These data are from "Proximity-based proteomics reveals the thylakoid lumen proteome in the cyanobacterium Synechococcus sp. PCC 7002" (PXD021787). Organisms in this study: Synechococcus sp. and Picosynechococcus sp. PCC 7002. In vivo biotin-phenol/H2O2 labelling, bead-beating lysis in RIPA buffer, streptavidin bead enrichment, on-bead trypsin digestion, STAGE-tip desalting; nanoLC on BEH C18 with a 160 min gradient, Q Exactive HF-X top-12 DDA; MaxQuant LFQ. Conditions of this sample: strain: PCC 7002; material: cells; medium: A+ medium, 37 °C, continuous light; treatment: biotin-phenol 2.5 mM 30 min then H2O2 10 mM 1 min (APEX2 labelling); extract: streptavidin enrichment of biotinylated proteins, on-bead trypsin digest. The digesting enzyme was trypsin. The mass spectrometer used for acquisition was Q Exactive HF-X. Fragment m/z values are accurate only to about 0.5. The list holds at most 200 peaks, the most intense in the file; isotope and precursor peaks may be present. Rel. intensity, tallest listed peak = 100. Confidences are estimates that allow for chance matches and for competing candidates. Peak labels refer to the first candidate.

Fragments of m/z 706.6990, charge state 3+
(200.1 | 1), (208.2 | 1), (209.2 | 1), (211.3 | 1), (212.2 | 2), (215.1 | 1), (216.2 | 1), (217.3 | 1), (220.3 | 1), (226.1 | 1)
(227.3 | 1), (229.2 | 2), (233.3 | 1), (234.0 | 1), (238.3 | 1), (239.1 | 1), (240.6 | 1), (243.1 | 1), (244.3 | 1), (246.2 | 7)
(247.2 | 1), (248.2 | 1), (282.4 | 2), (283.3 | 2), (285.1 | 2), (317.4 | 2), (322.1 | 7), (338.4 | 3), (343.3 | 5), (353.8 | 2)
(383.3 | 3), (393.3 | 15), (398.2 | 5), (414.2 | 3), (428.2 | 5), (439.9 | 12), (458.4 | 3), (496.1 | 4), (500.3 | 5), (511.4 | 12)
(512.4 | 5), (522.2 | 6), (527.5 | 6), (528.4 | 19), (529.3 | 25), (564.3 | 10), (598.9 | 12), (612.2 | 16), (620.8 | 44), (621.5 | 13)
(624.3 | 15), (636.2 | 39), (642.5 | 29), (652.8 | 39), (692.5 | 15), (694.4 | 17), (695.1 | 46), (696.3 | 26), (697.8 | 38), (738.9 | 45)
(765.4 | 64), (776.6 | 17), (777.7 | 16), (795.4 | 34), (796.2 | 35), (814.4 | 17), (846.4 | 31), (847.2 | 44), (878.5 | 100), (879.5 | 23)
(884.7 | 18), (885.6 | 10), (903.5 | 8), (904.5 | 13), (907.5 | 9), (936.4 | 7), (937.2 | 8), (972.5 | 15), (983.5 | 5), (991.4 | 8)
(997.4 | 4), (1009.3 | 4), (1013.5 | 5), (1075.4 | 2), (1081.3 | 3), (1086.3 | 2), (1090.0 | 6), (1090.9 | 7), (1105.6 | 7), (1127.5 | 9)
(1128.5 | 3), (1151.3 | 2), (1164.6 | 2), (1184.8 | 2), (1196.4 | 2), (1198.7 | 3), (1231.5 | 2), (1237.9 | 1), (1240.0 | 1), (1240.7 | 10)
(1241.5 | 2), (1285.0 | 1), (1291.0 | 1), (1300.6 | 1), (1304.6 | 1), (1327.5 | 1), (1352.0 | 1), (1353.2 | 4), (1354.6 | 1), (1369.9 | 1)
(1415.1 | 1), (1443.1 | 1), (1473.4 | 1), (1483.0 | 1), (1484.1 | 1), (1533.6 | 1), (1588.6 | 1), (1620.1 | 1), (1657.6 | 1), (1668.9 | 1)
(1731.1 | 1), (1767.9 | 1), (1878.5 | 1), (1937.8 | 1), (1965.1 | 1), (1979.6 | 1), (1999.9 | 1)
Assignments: 246.2: y2; 393.3: y3; 522.2: y4; 636.2: y5; 765.4: y6; 383.3: y6++; 878.5: y7; 439.9: y7++; 991.4: y8; 1105.6: y9; 652.8: y11++; 738.9: y13++; 795.4: y14++; 343.3: b3; 529.3: b5; 642.5: b6; 814.4: b8; 1013.5: b10; 1127.5: b11; 564.3: b11++; 1240.7: b12; 620.8: b12++; 972.5: b18++; 694.4: y12-H2O++; 511.4: b5-H2O; 624.3: b6-H2O; 612.2: b12-H2O++; 879.5: y7 iso1; 1128.5: b11 iso1; 1241.5: b12 iso1
Suggested sequence: IDNSVLATAQNIIENEFAR (0.99)
Modifications: none; Formula: C91H148N26O32; Precursor error: -0.1 ppm; Intensity explained: 55%; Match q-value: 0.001; Protein: Asparagine--tRNA ligase (asnS, B1XKH1); Neutral mass: 2117.075 Da